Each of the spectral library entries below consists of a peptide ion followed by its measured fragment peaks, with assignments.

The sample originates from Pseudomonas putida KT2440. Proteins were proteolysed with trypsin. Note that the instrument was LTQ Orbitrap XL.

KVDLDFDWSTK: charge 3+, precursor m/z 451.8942
120.0807/100 (Imm-F);
129.1019/43 (y(1)-18);
521.2711/25 (y(4));
571.3067/25 (b(5));
553.2859/23;
335.1915/23 (y(3));
636.2952/21 (y(5));
159.0914/21 (Imm-W);
223.1069/19;
482.3431/14;
542.3471/13;
147.1121/12 (y(1));
541.3431/11;
248.1596/11 (y(2));
175.1190/7;
136.0755/7;
343.1949/7 (b(3));
456.2808/6 (b(4));
110.0715/6;
651.3938/4;
130.0858/4 (y(1)-17);
546.3414/2;
130.0650/2;
252.6257/2 (y(4)-17^2);
235.1073/2;
650.3978/2;
454.3490/2
P(correct): 99%

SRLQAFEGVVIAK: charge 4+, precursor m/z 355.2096
120.0809/100 (Imm-F);
218.1495/61 (y(2));
147.1126/43 (y(1));
285.0088/43;
129.1022/41 (y(1)-18);
331.2345/35 (y(3));
889.4500/33 (b(8));
221.8925/21;
130.0857/19 (y(1)-17);
430.3026/19 (y(4));
265.9172/13;
556.3181/12 (b(5));
325.0283/11;
485.2832/7 (b(4));
191.1182/7;
244.1402/6 (b(2));
247.9069/6;
263.9448/6;
185.1646/3;
227.1138/3 (b(2)-17);
703.3848/3 (b(6));
306.1590/3;
374.2480/3;
323.0258/3;
175.1191/3;
249.1836/3
P(correct): 99%